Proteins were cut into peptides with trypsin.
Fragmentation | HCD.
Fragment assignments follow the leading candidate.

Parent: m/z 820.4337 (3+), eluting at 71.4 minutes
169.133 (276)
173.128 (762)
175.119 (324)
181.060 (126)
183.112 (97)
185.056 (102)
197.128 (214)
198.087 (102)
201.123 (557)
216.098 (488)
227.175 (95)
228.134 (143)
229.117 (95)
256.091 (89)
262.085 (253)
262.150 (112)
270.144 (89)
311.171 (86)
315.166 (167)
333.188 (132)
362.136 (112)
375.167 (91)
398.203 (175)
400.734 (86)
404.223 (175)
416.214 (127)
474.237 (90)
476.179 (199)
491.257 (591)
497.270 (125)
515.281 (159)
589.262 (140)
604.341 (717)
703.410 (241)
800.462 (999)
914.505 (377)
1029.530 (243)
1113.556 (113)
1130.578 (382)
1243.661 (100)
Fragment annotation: y1 = 175.119, y2 = 262.150, y3 = 333.188, y4 = 404.223, y5 = 491.257, y6 = 604.341, y7 = 703.410, y8 = 800.462, y8++ = 400.734, y9 = 914.505, y10 = 1029.530, y11 = 1130.578, y12 = 1243.661, b2 = 201.123, b4 = 416.214, b5 = 515.281, y11-NH3 = 1113.556, b2-H2O = 183.112, b3-H2O = 270.144, b4-H2O = 398.203, b5-H2O = 497.270, a2 = 173.128, PV-CO internal = 169.133, PV internal = 197.128, SQ-H2O internal = 198.087, SQ internal = 216.098, LL internal = 227.175, QV internal = 228.134, DL internal = 229.117, NM[+15.9949] internal = 262.085, NPV internal = 311.171, SQV internal = 315.166, M[+15.9949]VD internal = 362.136, LNM[+15.9949] internal = 375.167, VLNM[+15.9949] internal = 474.237, NM[+15.9949]VD internal = 476.179
Match: SLSQVLNM[+15.9949]VDLLTDNPVLSAASR (99%)
Modifications: oxidation on M8 | Formula: C104H179N29O37S | Precursor error: +2.2 ppm | Matched intensity: 95% | Backbone bonds with an ion: 15 of 22 | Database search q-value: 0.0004 | Precursor neutral mass: 2458.279 Da